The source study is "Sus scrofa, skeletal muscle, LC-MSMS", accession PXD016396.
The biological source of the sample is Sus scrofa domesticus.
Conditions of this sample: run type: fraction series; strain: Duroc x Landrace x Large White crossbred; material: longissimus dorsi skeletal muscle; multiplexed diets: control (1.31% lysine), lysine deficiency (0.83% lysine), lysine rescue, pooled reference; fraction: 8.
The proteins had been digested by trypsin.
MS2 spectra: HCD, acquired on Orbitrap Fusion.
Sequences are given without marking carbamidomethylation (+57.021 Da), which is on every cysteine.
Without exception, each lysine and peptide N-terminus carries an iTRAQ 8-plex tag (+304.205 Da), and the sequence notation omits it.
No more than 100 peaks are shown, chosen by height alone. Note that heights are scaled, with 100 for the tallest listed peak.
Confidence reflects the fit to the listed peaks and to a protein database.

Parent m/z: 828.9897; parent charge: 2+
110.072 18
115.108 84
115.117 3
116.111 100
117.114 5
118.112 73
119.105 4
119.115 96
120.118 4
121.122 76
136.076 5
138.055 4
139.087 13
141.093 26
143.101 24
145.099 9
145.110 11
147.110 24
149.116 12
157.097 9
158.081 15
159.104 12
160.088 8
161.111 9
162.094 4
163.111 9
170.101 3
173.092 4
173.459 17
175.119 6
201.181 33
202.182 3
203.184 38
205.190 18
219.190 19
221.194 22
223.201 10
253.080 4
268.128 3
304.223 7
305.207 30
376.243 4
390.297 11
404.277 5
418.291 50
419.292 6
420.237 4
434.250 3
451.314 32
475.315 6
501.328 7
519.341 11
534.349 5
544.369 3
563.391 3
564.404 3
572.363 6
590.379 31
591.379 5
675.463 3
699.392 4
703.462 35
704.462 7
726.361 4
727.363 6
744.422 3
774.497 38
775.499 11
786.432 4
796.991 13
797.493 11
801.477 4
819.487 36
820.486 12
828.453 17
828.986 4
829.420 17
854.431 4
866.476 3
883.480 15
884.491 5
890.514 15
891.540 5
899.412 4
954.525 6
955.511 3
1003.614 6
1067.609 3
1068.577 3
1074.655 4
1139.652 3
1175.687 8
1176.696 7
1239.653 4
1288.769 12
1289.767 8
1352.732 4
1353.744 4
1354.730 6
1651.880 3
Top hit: ITALAPSTM[Oxidation]K, 0.65; or LTALAPSTM[Oxidation]K, 0.35
Assignments, assuming the first: tag reporter = 115.11; tag reporter = 115.12; tag reporter = 116.11; tag reporter = 117.11; tag reporter = 118.11; tag reporter = 119.11; tag reporter = 119.12; tag reporter = 120.12; tag reporter = 121.12; a1+ = 390.30; b1+ = 418.29; b1+ isotope = 419.29; y1+ = 451.31; b2-H2O+ = 501.33; b2+ = 519.34; y2-CH4SO+ = 534.35; b3-H2O+ = 572.36; b3+ = 590.38; b3+ isotope = 591.38; a4+ = 675.46; y3+ = 699.39; b4+ = 703.46; b4+ isotope = 704.46; b5+ = 774.50; b5+ isotope = 775.50; y4+ = 786.43; parent-CH4SO++ = 796.99; parent-CH4SO++ isotope = 797.49; y5-CH4SO+ = 819.49; y5-CH4SO+ isotope = 820.49; parent++ = 828.99; y5+ = 883.48; y5+ isotope = 884.49; y6-CH4SO+ = 890.51; y6+ = 954.53; y7+ = 1067.61; y9-CH4SO+ = 1175.69; y9-CH4SO+ isotope = 1176.70